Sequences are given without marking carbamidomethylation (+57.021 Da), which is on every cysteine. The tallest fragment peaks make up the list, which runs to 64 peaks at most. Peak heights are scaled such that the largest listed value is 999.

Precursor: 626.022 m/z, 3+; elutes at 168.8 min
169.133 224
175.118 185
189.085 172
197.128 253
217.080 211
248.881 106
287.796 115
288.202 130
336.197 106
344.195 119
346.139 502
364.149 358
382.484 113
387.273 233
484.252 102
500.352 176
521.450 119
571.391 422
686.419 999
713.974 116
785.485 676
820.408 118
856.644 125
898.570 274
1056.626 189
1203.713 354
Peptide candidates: {"DTFLPVFSALVDALVLR": "almost certain, 99%"}
Modified residues: none; Elemental formula: C89H142N20O24; Calculated monoisotopic mass: 1875.0506 Da; Matched intensity: 86%; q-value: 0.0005; Neutral mass: 1875.044 Da
Fragment ions:
| m/z | ion |
|---|---|
| 175.12 | y1 +R |
| 288.20 | y2 +L |
| 387.27 | y3 +V |
| 500.35 | y4 +L |
| 571.39 | y5 +A |
| 686.42 | y6 +D |
| 785.49 | y7 +V |
| 898.57 | y8 +L |
| 1056.63 | y10 +SA |
| 1203.71 | y11 +F |
| 217.08 | b2 +DT |
| 364.15 | b3 +F |
| 820.41 | b7 |
| 346.14 | b3-18 |
| 189.09 | a2 |
| 169.13 | int PV-28 |
| 197.13 | int PV |
| 344.20 | int PVF |

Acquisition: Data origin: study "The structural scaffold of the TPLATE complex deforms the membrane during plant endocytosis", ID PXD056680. The sample was sourced from Arabidopsis thaliana. For digestion, trypsin was used.